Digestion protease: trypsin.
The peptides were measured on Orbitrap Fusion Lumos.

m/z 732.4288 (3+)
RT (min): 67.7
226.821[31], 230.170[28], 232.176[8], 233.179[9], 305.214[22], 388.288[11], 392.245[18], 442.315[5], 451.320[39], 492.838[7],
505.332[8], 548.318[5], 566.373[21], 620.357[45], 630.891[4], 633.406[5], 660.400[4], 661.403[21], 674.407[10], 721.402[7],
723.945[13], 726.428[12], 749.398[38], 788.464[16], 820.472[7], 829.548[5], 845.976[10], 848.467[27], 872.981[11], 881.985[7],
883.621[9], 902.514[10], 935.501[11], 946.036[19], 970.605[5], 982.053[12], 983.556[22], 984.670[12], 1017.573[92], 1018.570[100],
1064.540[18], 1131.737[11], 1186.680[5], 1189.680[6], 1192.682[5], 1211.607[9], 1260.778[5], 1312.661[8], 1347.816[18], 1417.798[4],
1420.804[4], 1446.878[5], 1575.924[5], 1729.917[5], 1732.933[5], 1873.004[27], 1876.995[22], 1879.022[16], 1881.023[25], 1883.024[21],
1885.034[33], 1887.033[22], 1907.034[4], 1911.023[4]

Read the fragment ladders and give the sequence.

Precursor m/z 732.4288 at 3+ works out to 2194.265 Da neutral mass.

Start at 19.018 (water plus a proton) and follow the y series from the C-terminus:
y1 451.320: +432.302 = K(+304.21)
y2 883.621: +432.301 = K(+304.21)
y3 984.670: +101.049 = T
y4 1131.737: +147.067 = F
y5 1260.778: +129.041 = E
y6 1347.816: +87.038 = S
y7 1446.878: +99.062 = V
y8 1575.924: +129.046 = E
From the final y ion to the whole peptide (MH+): 619.35 = possibly E + W, after taking off the terminal +304.21

b fragments, read from the N-terminus, starting with one proton (1.007):
b1 392.245: +391.238 = S with the terminal +304.21
b2 505.332: +113.087 = L/I
b3 620.357: +115.025 = D
b4 749.398: +129.041 = E
b5 848.467: +99.069 = V
b6 935.501: +87.034 = S
b7 1064.540: +129.039 = E
b8 1211.607: +147.067 = F
b9 1312.661: +101.054 = T
Mass difference, last b ion to MH+ minus H2O: 864.60 = perhaps K(+304.21) + K(+304.21)

The peptide comes out as (tmtpro)-SLDEVSEFTK(tmtpro)K(tmtpro), calculated mass 2194.267 Da. The ladders do not distinguish L from I.

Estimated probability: 0.99
Ion assignments:
305.214	tag ion
392.245	b1
442.315	y2^2
451.320	y1
492.838	y3^2
505.332	b2
566.373	y4^2
620.357	b3
630.891	y5^2
674.407	y6^2
721.402	a4
723.945	y7^2
726.428	precursor-H2O^3
749.398	b4
788.464	y8^2
820.472	a5
845.976	y9^2
848.467	b5
872.981	b10^2
883.621	y2
902.514	y10^2
935.501	b6
984.670	y3
1064.540	b7
1131.737	y4
1211.607	b8
1260.778	y5
1312.661	b9
1347.816	y6
1446.878	y7
1575.924	y8